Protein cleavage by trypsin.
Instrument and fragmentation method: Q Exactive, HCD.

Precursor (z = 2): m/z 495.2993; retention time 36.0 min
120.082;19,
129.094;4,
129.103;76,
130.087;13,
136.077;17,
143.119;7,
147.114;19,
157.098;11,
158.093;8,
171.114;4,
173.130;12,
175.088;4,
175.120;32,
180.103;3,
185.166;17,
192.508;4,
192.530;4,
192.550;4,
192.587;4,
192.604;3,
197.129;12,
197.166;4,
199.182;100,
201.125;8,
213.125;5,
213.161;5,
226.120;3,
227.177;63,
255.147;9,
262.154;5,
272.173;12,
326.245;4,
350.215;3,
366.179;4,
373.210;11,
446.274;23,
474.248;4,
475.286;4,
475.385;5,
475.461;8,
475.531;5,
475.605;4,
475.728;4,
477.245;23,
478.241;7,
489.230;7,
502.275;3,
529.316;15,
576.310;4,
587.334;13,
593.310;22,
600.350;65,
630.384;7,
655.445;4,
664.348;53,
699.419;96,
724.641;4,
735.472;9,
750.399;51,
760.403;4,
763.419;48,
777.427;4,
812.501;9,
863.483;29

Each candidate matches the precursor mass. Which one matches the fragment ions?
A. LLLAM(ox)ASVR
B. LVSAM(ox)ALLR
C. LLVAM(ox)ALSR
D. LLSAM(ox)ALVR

Best fit: C
Totals of matched b and y ions: 3 for A, 3 for B, 8 for C and 3 for D.

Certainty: near certain
Peak assignments:
158.093  y(1)-NH3
175.120  y(1)
199.182  a(2)
227.177  b(2)
262.154  y(2)
326.245  b(3)
373.210  y(7)-H2O^2
446.274  y(4)
529.316  y(5)-CH4SO
593.310  y(5)
600.350  y(6)-CH4SO
664.348  y(6)
699.419  y(7)-CH4SO
763.419  y(7)
812.501  y(8)-CH4SO